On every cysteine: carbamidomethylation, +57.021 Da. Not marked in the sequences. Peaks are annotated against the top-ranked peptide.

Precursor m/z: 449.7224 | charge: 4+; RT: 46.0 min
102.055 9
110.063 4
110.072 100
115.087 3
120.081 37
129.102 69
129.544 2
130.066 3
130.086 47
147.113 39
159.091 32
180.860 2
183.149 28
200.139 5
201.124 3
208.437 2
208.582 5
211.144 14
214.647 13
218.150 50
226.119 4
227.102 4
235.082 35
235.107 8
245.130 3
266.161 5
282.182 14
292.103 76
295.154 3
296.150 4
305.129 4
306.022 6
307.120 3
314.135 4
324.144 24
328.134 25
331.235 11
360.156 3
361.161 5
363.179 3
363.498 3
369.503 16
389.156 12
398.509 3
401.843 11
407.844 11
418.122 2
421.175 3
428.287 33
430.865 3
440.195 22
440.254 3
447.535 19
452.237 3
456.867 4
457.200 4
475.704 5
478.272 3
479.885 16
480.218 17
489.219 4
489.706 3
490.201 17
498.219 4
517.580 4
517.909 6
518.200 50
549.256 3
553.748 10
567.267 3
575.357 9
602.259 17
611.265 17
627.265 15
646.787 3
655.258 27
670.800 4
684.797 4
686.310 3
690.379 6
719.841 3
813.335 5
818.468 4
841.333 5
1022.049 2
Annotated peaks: y1 +K 147.113, y2 +A 218.150, y3 +I 331.235, y4 +P 428.287, y4²⁺ 214.647, y5 +F 575.357, y6 +D 690.379, y7 +K 818.468, y8²⁺ +H 478.272, b2 +HN(-17.03) 235.082, b3 +G 292.103, b4 +P 389.156, b5 +E 518.200, b6 +H 655.258, b6²⁺ 328.134, b7 +W 841.333, b7²⁺ 421.175, b8²⁺ +H 489.706, b9²⁺ +K 553.748, b9³⁺ 369.503, b10²⁺ +D 611.265, b10³⁺ 407.844, b11²⁺ +F 684.797, b11³⁺ 456.867, b12³⁺ +P 489.219, y1-H2O 129.102, y1-NH3 130.086, y2-H2O 200.139, y2-NH3 201.124, b10-H2O²⁺ 602.259, a4 361.161, a5 490.201, a6 627.265, int(PI-CO) 183.149, int(PI) 211.144, int(PE) 227.102, int(FP) 245.130, int(HK) 266.161, int(PIA) 282.182, int(HW-CO) 296.150, int(HW) 324.144, int(DFP) 360.156, int(WHK) 452.237, int(WHKD) 567.267, imm E 102.055, imm H 110.072, imm F 120.081, imm W 159.091, b11³⁺ 13C 457.200
Peptide: HN(-17.03)GPEHWHKDFPIAK, probability 75%
Observed mass: 1794.860 Da

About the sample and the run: The sample is from Homo sapiens. Sample details: run type: fraction series; material: kidney cortex biopsy, pooled; fraction: gel slice 18. Digestion of the proteins employed trypsin. Source instrument: Q Exactive HF.